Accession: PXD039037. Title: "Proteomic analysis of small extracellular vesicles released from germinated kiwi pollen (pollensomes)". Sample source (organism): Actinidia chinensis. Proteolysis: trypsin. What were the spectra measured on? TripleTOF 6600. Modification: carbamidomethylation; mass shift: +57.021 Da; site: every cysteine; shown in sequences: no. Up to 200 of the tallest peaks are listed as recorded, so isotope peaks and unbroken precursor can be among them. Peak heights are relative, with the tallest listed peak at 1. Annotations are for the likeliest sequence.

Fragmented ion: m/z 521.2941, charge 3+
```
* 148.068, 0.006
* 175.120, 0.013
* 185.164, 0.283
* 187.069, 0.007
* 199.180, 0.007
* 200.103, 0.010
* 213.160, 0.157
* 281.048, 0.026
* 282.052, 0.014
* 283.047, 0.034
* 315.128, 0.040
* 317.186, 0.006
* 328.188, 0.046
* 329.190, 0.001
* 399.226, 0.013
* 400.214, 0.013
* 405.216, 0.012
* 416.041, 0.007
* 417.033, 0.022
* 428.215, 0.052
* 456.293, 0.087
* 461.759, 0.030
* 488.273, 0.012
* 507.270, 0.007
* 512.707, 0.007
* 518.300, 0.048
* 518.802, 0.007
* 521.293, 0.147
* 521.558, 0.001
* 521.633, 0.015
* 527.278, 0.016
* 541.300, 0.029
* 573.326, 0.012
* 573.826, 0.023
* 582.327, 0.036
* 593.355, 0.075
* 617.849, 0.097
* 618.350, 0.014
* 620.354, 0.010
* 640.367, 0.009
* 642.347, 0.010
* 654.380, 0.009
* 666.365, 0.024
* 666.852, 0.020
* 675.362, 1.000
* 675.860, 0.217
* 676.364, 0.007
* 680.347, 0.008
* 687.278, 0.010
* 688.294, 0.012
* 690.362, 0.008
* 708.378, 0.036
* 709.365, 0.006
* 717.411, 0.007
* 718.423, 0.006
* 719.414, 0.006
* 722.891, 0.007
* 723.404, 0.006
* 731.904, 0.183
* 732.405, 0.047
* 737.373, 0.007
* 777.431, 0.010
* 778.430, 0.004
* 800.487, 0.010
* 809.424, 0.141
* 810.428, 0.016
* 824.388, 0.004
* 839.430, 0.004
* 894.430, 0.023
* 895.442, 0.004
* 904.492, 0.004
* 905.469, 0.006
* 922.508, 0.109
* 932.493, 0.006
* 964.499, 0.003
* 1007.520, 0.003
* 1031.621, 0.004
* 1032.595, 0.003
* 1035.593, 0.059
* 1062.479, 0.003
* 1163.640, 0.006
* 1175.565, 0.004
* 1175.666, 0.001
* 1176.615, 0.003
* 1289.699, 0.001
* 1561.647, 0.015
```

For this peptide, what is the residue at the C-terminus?
That is arginine (R).

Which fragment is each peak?
y1 = 175.120 | y4 = 456.293 | y5 = 593.355 | y6 = 708.378 | y7 = 809.424 | y7++ = 405.216 | y8 = 922.508 | y8++ = 461.759 | y9 = 1035.593 | y9++ = 518.300 | y10++ = 582.327 | y11++ = 617.849 | y12++ = 675.362 | y13++ = 731.904 | y13+++ = 488.273 | b2 = 213.160 | b3 = 328.188 | b4 = 399.226 | b5 = 527.278 | b6 = 640.367 | y6-H2O = 690.362 | y8-H2O = 904.492 | y10-H2O++ = 573.326 | y12-NH3++ = 666.852 | a2 = 185.164 | p+++ = 521.293 | DA internal = 187.069 | AQ internal = 200.103 | DAQ internal = 315.128 | LDAQ internal = 428.215 | b3 iso1 = 329.190 | y9++ iso1 = 518.802 | y11++ iso1 = 618.350 | y12++ iso1 = 675.860 | y12++ iso2 = 676.364 | y13++ iso1 = 732.405 | y7 iso1 = 810.428

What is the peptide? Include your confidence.
VLDAQIITDHPAIR (99%)